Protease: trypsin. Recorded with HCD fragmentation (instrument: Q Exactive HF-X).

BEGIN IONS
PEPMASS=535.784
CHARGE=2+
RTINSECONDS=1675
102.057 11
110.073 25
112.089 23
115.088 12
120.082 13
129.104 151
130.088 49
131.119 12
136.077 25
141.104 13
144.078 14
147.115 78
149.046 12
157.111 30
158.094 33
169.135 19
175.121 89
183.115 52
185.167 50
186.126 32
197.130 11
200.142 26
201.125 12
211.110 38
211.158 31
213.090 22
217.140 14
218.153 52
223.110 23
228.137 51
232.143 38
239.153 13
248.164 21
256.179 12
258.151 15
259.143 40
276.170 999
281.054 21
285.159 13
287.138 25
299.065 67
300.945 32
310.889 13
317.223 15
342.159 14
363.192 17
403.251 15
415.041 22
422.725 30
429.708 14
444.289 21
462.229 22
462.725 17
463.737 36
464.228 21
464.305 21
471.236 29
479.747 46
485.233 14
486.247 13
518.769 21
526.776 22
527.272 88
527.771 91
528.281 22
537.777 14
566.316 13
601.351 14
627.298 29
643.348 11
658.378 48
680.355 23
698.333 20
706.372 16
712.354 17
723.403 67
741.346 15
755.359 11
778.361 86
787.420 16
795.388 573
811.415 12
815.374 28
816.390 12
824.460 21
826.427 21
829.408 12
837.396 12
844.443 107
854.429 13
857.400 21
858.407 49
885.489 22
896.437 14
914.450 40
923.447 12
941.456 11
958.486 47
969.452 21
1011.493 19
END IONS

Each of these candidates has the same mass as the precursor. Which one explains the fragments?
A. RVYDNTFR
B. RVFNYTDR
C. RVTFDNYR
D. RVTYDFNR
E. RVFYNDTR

E, sequence RVFYNDTR. Compare the matched b and y ions: 5 for A, 8 for B, 5 for C, 5 for D and 10 for E.

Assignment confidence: fairly confident
Peak annotations: 112.089 imm. R-NH3 | 120.082 imm. F | 136.077 imm. Y | 157.111 y1-H2O | 158.094 y1-NH3 | 175.121 y1 | 239.153 b2-NH3 | 256.179 b2 | 259.143 y2-NH3 | 276.170 y2 | 403.251 b3 | 526.776 prec-H2O^2 | 527.272 prec-NH3^2 | 527.771 prec-NH3^2 M+1 | 566.316 b4 | 680.355 b5 | 778.361 b6-NH3 | 795.388 b6 | 815.374 y6 | 896.437 b7 | 914.450 y7
Further peaks fit a co-eluting peptide: LNGEGHFVAK, charge 2, m/z 536.29; its peaks: 147.115 y1 | 218.153 y2 | 228.137 b2 | 285.159 b3 | 317.223 y3 | 601.351 y5 | 658.378 y6 | 755.359 b7 | 787.420 y7 | 844.443 y8 | 854.429 b8 | 958.486 y9